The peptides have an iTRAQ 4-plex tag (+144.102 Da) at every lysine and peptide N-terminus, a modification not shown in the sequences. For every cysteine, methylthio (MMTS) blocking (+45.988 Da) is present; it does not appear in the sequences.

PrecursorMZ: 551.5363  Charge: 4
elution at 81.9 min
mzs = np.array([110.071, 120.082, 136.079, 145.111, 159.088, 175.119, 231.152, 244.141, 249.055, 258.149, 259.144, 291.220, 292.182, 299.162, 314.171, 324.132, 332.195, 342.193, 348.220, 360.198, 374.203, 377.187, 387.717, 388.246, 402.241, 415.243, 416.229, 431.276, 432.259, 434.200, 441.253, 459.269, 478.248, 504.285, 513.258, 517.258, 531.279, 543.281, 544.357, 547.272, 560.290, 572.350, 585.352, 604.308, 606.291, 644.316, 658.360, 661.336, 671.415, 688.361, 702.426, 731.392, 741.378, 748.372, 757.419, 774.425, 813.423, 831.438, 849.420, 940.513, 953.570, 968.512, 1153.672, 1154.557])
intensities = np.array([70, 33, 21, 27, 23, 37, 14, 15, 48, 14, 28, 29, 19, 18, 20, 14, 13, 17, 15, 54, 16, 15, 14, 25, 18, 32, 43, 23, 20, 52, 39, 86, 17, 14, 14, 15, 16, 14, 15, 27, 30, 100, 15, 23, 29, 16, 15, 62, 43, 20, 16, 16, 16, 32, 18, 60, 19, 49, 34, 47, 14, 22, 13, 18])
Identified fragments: [(110.071, "imm. H"), (120.082, "imm. F"), (145.111, "tag ion"), (175.119, "y1+"), (324.132, "GHE internal"), (332.195, "FAI internal"), (387.717, "b6++"), (388.246, "b2+"), (416.229, "b7++"), (547.272, "parent-NH3++++"), (560.290, "y5+"), (585.352, "b4-NH3+"), (606.291, "b11++"), (644.316, "y6-NH3+"), (661.336, "y6+"), (774.425, "b6+"), (813.423, "b7-H2O+"), (831.438, "b7+"), (940.513, "a8+"), (968.512, "b8+"), (1154.557, "b10+")]
Sequences that fit:
1) SRLTGDGHEGGFAITGAAWR	90%
Modified residues: only the fixed ones
Elemental formula: C93[13C]3H147N30[15N]O29
Mass error: +4.9 ppm
Matched intensity: 38%
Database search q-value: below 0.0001
Precursor neutral mass: 2202.116 Da

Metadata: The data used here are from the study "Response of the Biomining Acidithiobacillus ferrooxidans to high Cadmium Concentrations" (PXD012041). The biological source of the sample is Acidithiobacillus ferrooxidans ATCC 53993. The sample: strain: ATCC 53993; material: cells; itraq mix: control (114), adapted to 100 mM CdSO4 (115), 60 min shock in 75 mM CdSO4 (116). Proteins were subjected to digestion with trypsin. MS instrument: TripleTOF 5600.